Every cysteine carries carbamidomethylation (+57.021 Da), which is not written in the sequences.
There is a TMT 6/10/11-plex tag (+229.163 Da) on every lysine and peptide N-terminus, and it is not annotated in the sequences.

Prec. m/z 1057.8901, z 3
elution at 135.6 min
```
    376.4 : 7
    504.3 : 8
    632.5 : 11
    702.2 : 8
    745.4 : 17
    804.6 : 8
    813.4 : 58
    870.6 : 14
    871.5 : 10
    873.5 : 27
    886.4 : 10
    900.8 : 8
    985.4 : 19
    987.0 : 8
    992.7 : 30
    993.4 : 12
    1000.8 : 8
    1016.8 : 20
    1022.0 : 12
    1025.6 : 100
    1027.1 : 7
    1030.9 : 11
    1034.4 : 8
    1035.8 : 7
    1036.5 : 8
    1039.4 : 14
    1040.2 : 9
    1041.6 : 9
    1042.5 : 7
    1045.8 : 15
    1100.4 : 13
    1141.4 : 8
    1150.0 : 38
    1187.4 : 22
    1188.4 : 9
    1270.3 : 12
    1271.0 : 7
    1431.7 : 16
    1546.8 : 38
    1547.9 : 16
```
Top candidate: SNGTIALVDDSEDPGANVSNIQLQQK (secure, 99%)
Modified residues: only the fixed ones; Molecular formula: C128[13C]8H225N35[15N]2O49; Precursor mass error: +0.7 ppm; Bonds covered: 10 of 25; Protein match: Coiled-coil domain-containing protein 91 (CCDC91, Q7Z6B0); Location: 112-137; Order not fixed by the main ion series: S1-I5, A6-V8, D9-E12, P14-V18, S19-I21
Marked peaks: 813.4 (y13²⁺) | 1150.0 (b21²⁺) | 1546.8 (b13) | 992.7 (b18²⁺) | 873.5 (y5) | 1187.4 (y8) | 985.4 (b8) | 745.4 (y4) | 1431.7 (b12) | 1547.9 (b13 M+1) | 870.6 (y14²⁺) | 1100.4 (b9 or y7) | 1270.3 (b23²⁺) | 632.5 (y3) | 886.4 (b7 or b16²⁺) | 1188.4 (y8 M+1) | 504.3 (y2) | 702.2 (b5) | 804.6 (y13-H2O²⁺) | 376.4 (y1)

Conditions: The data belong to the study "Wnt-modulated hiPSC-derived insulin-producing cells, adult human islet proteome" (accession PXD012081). Sample organism: Homo sapiens. Recorded for this sample: run type: fraction series; material: hiPSC-derived pancreatic endocrine cells and adult pancreatic islets (mixed in TMT pool); extract: basic pH reversed-phase peptide fraction. Enzymatic digestion was performed using trypsin. For these measurements the instrument was Orbitrap Fusion and fragmentation was done by CID. Fragment tolerance: 0.5 m/z.